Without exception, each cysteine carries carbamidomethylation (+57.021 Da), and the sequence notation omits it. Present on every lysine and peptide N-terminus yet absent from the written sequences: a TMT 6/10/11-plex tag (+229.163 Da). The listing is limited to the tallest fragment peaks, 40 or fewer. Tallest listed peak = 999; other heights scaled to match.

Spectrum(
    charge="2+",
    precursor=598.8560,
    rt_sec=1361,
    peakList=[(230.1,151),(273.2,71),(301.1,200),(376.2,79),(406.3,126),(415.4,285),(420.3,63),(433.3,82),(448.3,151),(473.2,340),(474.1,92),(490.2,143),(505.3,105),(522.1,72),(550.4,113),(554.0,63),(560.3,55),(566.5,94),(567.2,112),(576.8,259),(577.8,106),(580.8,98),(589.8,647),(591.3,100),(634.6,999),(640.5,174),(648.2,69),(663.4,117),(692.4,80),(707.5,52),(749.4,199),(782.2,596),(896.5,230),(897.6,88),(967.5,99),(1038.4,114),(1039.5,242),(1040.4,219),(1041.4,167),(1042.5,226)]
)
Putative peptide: AFGTTGGK
Estimated probability: 99%
Chemical formula: C48[13C]8H91N11[15N]2O15 | Precursor error: +0.7 ppm | Matched intensity: 37% | Bond coverage: 7 of 7 | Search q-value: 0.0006 | Observed mass: 1195.697 Da
Peak annotations:
273.2: a(1)
301.1: b(1)
376.2: y(1)
420.3: a(2)
433.3: y(2)
448.3: b(2)
473.2: y(3)-NH3
474.1: y(3)-NH3 iso1
490.2: y(3)
505.3: b(3)
589.8: parent-H2O(2+)
591.3: y(4)
692.4: y(5)
707.5: b(5)
749.4: y(6)
896.5: y(7)
897.6: y(7) iso1

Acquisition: The study's record names Homo sapiens and Mus musculus. The study asks how loss or mutation of the proteasome shuttle UBQLN2, linked to familial ALS/FTD, changes the proteome of mouse neural tissue. This dataset is one TMT10-plex of hippocampus from Ubqln2 knockout and wild-type littermate male mice. It was split into 12 high-pH reversed-phase fractions, each analysed by SPS-MS3. Recorded for this sample: material: hippocampus; tmt channels: Ubqln2 knockout and wild type littermates mixed; method: TMT10-plex SPS-MS3, Orbitrap Fusion; fraction: 2. The proteins were cleaved with trypsin. The spectra were recorded with CID fragmentation. Fragments were measured at unit resolution, so match them within 0.5 m/z.